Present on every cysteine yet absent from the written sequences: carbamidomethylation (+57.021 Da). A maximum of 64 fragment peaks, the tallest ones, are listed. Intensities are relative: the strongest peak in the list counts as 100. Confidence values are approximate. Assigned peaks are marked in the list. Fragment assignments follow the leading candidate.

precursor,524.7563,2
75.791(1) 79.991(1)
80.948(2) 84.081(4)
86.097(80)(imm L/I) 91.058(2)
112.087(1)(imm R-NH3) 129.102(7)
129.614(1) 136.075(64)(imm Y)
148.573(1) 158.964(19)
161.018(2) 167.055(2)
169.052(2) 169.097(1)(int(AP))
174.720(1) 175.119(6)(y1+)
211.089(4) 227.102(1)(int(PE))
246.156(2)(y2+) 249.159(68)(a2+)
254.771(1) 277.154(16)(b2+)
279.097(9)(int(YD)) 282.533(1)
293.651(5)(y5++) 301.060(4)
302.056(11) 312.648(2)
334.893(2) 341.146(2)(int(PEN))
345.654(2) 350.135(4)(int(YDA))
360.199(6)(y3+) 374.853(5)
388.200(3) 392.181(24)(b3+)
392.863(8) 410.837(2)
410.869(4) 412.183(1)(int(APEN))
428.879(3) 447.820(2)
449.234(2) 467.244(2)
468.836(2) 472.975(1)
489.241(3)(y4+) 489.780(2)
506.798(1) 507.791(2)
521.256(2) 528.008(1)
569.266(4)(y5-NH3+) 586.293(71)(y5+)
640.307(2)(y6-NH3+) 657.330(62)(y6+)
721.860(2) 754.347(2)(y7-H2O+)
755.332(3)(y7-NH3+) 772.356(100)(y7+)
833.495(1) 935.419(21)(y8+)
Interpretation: LYDAPENAR
Assignment confidence: firm
Calculated mass: 1047.4985 Da
Precursor mass error: -0.5 ppm
Matched intensity: 82%
Measured neutral mass: 1047.498 Da
Residues the ladder does not order: none

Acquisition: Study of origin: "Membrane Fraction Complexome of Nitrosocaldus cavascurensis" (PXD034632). Source organism: Candidatus Nitrosocaldus cavascurensis. The sample: material: cell membrane fraction; medium: freshwater medium with 1 mM ammonium chloride and 1 mM pyruvate; setting: bioreactor batch culture at 68 °C, pH 7.0; extract: n-dodecyl-beta-D-maltoside solubilized membrane proteins, blue-native PAGE gel bands. Digested with trypsin. The spectra were recorded on Q Exactive HF. Processing: isotope clusters collapsed and converted to charge 1; other peaks left as measured.